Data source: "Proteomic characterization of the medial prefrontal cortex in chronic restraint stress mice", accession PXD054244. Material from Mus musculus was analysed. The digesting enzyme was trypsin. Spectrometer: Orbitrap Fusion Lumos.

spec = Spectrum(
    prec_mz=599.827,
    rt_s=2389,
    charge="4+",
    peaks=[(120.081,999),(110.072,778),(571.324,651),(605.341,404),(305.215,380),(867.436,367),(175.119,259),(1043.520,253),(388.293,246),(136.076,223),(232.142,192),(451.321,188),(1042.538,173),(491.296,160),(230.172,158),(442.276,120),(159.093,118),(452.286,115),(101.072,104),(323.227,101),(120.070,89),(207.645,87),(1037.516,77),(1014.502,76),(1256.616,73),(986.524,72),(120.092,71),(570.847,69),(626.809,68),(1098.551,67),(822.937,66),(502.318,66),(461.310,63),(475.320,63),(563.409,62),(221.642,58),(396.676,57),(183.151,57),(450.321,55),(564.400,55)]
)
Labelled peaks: 175.119 y(1) +R, 232.142 y(2) +G, 571.324 y(5) +PLE, 502.318 y(6)++ +K(+304.21), 570.847 y(7)++ +H, 822.937 y(11)++, 491.296 b(1) +(+304.21)-W, 605.341 b(2) +N, 867.436 b(4) +FD, 1014.502 b(5) +F, 1256.616 b(7) +QN, 101.072 Imm-Q, 110.072 Imm-H, 120.081 Imm-F, 159.093 Imm-W, 305.215 tag ion
Hits:
* (+304.21)-WNFDFQNHK(+304.21)PLEGR - 99%
Molecular formula: C98[13C]14H164N26[15N]4O28; Calculated monoisotopic mass: 2395.2682 Da; Matched intensity: 65%; Backbone bonds with an ion: 10 of 13; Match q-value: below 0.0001; Protein match: Cyclin-dependent kinase inhibitor 1B (Cdkn1b, P46414); Location: 60-73; Protein's organism: Mus musculus; Measured neutral mass: 2395.279 Da